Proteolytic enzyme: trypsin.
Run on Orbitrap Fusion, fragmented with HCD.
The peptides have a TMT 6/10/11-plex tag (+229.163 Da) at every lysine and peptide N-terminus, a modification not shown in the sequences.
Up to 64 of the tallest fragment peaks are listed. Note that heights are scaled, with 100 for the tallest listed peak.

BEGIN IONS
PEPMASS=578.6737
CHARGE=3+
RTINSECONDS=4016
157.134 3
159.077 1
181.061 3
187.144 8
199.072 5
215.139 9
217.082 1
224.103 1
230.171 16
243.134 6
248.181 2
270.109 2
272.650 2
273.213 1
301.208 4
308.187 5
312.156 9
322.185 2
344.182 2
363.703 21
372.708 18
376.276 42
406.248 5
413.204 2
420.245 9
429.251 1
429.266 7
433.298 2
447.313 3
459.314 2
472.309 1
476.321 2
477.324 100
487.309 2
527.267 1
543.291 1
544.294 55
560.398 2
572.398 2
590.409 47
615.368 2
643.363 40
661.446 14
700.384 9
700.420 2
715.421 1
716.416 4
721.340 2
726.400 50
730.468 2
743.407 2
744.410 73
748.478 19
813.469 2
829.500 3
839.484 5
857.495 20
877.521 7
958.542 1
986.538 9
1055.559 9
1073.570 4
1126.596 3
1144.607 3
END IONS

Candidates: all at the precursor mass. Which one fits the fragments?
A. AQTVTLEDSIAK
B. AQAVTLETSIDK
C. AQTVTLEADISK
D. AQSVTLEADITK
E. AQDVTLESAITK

Option: E; peptide: AQDVTLESAITK. Tally of matched b and y ions: 5 for A, 4 for B, 3 for C, 10 for D and 15 for E.

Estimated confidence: 0.99
Peaks accounted for: y1 +K = 376.276 | y2 +T = 477.324 | y3 +I = 590.409 | y4 +A = 661.446 | y5 +S = 748.478 | y6 +E = 877.521 | b1 +A = 301.208 | b2 +Q = 429.266 | b3 +D = 544.294 | b4 +V = 643.363 | b5 +T = 744.410 | b6 +L = 857.495 | b7 +E = 986.538 | b8 +S = 1073.570 | b9 +A = 1144.607 | y2-H2O = 459.314 | y3-H2O = 572.398 | y5-H2O = 730.468 | b3-NH3 = 527.267 | b5-H2O = 726.400 | b6-H2O = 839.484 | b8-H2O = 1055.559 | b9-H2O = 1126.596 | a1 = 273.213 | a4 = 615.368 | a5 = 716.416 | a6 = 829.500 | a7 = 958.542 | int SA = 159.077 | int TL-CO = 187.144 | int ES-H2O = 199.072 | int TL = 215.139 | int ES = 217.082 | int LE = 243.134 | int TLE = 344.182 | whole tag = 230.171